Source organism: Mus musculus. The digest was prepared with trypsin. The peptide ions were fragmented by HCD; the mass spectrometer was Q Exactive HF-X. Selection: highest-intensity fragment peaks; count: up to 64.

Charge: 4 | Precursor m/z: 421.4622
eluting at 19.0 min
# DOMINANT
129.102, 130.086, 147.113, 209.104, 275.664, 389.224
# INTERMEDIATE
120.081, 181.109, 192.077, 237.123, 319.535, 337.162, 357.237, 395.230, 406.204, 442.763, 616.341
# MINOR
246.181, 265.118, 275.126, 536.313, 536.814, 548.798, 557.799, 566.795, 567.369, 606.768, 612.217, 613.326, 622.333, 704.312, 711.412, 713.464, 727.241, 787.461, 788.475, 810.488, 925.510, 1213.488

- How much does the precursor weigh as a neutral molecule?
  1681.820 Da, where the mass equals 4 times (m/z − 1.00728).

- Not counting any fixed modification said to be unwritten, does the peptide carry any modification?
  No modification to report.

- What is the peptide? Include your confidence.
  AHQCGDDDKTRPLVK, confident

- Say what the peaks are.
  - 147.113: y1+
- 246.181: y2+
- 713.464: y6+
- 357.237: y6++
- 319.535: y8+++
- 536.313: y9++
- 622.333: y11++
- 209.104: b2+
- 337.162: b3+
- 612.217: b6+
- 727.241: b7+
- 129.102: y1-H2O+
- 130.086: y1-NH3+
- 613.326: y11-H2O++
- 181.109: a2+